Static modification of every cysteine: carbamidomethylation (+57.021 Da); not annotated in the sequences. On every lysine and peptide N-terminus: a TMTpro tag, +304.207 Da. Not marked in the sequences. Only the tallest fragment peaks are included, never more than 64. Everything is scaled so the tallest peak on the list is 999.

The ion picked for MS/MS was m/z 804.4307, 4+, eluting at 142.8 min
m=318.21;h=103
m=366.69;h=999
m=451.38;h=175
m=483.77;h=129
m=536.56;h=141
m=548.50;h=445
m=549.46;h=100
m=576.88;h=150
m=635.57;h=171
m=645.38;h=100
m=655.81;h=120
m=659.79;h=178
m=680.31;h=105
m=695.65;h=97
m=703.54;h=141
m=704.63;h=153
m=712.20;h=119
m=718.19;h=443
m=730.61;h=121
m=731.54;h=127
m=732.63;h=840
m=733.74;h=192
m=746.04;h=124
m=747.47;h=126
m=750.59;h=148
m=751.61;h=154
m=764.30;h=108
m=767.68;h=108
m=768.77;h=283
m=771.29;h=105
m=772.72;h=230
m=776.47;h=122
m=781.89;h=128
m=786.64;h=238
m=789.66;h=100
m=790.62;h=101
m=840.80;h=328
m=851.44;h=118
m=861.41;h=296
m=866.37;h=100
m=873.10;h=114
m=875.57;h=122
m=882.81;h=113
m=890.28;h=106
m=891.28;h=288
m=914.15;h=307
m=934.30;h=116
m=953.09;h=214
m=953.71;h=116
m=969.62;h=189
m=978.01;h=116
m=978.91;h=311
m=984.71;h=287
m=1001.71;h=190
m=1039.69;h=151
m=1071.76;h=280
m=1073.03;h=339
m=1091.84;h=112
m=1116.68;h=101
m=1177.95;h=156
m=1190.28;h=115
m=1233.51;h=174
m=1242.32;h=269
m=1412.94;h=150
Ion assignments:
y1 451.38
y3 635.57
y10++ 718.19
y4 732.63
y4 isotope 733.74
b5 750.59
y11++ 768.77
b15++ 840.80
b16++ 891.28
y15++ 953.09
b7 984.71
b8 1071.76
y18++ 1073.03
b21++ 1177.95
y21++ or b22-H2O++ 1233.51
b22++ 1242.32
Likeliest peptide: GAM(ox)VASFSPAAGQLATPESFIEPPSK (confidence 90%)
Elemental formula: C132[13C]14H230N30[15N]4O44S
Calculated monoisotopic mass: 3213.6877 Da
Matched intensity: 37%
Backbone bonds with an ion: 10 of 25
Protein: mRNA-decapping enzyme 1A (DCP1A, Q9NPI6)
Organism: Homo sapiens
Stretches of unproven order: G1-A5, S6-F7, P9-A11, G12-A15, P17-I21, P24-S25

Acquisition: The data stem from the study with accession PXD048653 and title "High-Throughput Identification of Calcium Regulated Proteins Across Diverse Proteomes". Species: Homo sapiens. Sample details: strain: HEK293T; material: cell lysate, soluble fraction after heating; treatment: thermal gradient 42-62 °C (PISA). Digestion of the proteins employed trypsin. The peptide ions were fragmented by CID; the mass spectrometer was Orbitrap Eclipse. The fragment scans are low resolution (about ±0.5 m/z).